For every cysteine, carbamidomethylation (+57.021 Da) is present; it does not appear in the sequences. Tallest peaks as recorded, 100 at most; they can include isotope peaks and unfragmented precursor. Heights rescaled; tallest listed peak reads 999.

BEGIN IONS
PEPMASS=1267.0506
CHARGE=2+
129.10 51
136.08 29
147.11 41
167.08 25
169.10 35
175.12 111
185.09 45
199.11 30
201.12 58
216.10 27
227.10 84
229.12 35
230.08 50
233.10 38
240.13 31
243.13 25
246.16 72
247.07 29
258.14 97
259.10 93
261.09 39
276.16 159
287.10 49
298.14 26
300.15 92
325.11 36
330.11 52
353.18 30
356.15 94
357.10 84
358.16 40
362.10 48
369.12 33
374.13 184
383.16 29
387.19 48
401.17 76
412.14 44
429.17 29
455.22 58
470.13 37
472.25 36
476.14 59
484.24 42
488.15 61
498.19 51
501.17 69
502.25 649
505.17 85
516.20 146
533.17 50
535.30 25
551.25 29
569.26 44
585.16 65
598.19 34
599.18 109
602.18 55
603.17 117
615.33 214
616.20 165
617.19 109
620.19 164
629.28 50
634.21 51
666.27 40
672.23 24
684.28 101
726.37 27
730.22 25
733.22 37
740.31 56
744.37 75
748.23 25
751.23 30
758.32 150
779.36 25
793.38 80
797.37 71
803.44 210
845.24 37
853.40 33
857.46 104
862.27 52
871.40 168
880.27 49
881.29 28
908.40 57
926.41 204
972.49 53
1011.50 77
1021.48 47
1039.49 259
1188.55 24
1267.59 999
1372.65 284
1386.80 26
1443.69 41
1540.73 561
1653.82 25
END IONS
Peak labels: 147.11 [y1]; 276.16 [y2]; 502.25 [y4]; 615.33 [y5]; 744.37 [y6]; 857.46 [y7]; 972.49 [y8]; 1188.55 [y10]; 1372.65 [y12]; 1443.69 [y13]; 1540.73 [y14]; 1653.82 [y15]; 261.09 [b2]; 634.21 [b6]; 880.27 [b8]; 129.10 [y1-H2O]; 258.14 [y2-H2O]; 387.19 [y3-H2O]; 484.24 [y4-H2O]; 726.37 [y6-H2O]; 330.11 [b3-H2O]; 501.17 [b5-H2O]; 616.20 [b6-H2O]; 617.19 [b6-NH3]; 748.23 [b7-NH3]; 862.27 [b8-H2O]; 233.10 [a2]; 259.10 [SGN internal]; 287.10 [GND internal]; 353.18 [PAPS internal]; 358.16 [EDL internal]; 362.10 [DMD internal]; 374.13 [SGND internal]; 401.17 [PSSE internal]; 476.14 [NDMD internal]; 569.26 [PAPSSE internal]; 629.28 [PSSEDL internal]
Top candidate: EMSGNDMDIPAPSSEDLELPEEK, 0.99
Monoisotopic mass: 2532.0884 Da; Explained intensity: 43%; Bond coverage: 14 of 22; Observed mass: 2532.087 Da; Order taken from the database: E1-M2, S3-D6, M7-D8, P12-S13, S14-E15, P20-E21

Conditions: The study's record names Spodoptera frugiperda and Trichoplusia ni. The sample: strain: Sf21; material: cells; extract: tryptic peptides, high pH reversed-phase prefractionated; method: MaxQuant Andromeda peak list, HCD FTMS. The proteins had been digested by trypsin. Note that fragments of known charge are reported as if singly charged.